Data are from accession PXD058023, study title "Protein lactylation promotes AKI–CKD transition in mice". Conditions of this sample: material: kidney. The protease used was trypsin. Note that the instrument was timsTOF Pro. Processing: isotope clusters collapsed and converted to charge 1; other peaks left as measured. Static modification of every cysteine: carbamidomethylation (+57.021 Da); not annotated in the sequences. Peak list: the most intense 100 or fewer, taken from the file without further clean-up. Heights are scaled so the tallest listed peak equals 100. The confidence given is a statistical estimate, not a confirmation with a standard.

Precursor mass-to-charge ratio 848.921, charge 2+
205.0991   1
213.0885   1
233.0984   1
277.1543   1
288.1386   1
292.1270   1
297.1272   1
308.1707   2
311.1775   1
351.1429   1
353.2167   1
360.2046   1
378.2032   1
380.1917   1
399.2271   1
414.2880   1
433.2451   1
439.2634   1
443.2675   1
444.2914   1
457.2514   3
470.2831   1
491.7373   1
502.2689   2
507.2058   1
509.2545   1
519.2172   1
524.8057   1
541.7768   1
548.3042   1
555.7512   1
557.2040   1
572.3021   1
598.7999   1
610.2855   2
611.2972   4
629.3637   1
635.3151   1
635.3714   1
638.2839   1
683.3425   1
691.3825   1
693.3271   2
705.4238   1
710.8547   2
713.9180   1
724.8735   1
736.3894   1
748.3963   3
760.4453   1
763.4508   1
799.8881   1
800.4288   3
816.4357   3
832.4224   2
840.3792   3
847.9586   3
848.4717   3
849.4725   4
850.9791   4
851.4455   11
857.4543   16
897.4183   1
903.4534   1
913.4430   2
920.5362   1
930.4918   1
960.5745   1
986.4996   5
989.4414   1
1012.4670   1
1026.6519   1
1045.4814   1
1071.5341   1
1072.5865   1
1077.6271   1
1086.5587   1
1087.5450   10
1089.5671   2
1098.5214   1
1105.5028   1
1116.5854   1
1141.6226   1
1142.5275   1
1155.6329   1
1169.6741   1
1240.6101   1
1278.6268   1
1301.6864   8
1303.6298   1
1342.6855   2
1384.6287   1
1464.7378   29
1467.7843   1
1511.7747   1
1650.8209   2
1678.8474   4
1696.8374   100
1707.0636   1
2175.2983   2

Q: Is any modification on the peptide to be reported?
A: Yes. On the peptide: hydroxyisobutyrylation on K4.

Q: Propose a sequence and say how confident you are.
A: TMYK[+86.0368]TEGPFVFYK 0.90

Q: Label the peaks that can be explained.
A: 205.0991 a2, 233.0984 b2, 457.2514 y3, 610.2855 b4, 693.3271 b5-H2O, 800.4288 y6, 840.3792 b6, 857.4543 y7, 897.4183 b7, 986.4996 y8, 1087.5450 y9, 1240.6101 b10, 1301.6864 y10, 1464.7378 y11, 1696.8374 p

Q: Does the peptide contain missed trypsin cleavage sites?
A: It has none.

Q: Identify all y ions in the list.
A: y3, y6, y7, y8, y9, y10 and y11.

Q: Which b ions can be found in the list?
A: b2, b4, b6, b7 and b10.

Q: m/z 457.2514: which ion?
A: The peak at m/z 457.2514 is the ion y3, which here means the last 3 residues (FYK), charge 1+.